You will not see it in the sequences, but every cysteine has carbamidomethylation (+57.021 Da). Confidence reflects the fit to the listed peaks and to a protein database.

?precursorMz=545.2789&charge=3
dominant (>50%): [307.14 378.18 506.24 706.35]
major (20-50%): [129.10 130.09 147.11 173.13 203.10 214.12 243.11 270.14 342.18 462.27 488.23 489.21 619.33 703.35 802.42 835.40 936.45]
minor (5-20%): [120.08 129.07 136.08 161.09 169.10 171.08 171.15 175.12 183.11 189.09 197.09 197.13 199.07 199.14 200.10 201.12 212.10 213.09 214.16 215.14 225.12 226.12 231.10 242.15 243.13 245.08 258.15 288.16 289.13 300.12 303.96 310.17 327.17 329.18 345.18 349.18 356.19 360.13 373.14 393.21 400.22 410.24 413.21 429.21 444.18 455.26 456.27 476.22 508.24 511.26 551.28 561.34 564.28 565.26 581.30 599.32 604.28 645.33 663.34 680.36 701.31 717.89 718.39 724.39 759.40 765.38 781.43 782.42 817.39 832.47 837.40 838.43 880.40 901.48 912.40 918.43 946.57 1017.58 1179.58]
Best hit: VNQIGSVTESLQACK (uncertain); or VNQIGSVTESIQACK (uncertain)
Measured neutral mass: 1632.815 Da
Fragment annotation for the first candidate: 706.35 is y6, 378.18 is y3, 506.24 is y4, 307.14 is y2, 342.18 is b3, 835.40 is y7, 936.45 is y8, 489.21 is y4-NH3, 129.10 is y1-H2O, 619.33 is y5, 147.11 is y1, 488.23 is y4-H2O, 173.13 is internal VT-CO, 270.14 is internal SVT-H2O, 203.10 is internal TE-CO, 243.11 is internal NQ, 130.09 is y1-NH3, 214.12 is b2, 455.26 is b4, 242.15 is internal QI, 231.10 is internal TE, 817.39 is y7-H2O, 581.30 is b6-H2O, 201.12 is internal VT, 258.15 is internal IGS, 214.16 is internal QI-CO, 288.16 is internal SVT, 360.13 is internal QAC, 599.32 is b6, 213.09 is internal TE-H2O, 356.19 is internal NQI, 400.22 is internal SLQA, 197.09 is b2-NH3, 782.42 is b8-NH3, 345.18 is internal GSVT, 1179.58 is y11, 183.11 is internal VT-H2O, 329.18 is internal SLQ, 289.13 is y2-H2O, 918.43 is y8-H2O, 781.43 is b8-H2O, 200.10 is internal QA, 310.17 is y5++

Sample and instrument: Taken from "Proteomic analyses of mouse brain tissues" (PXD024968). Organism(s): Mus musculus. Proteins were proteolysed with trypsin. Instrument: Q Exactive HF (fragmentation by HCD).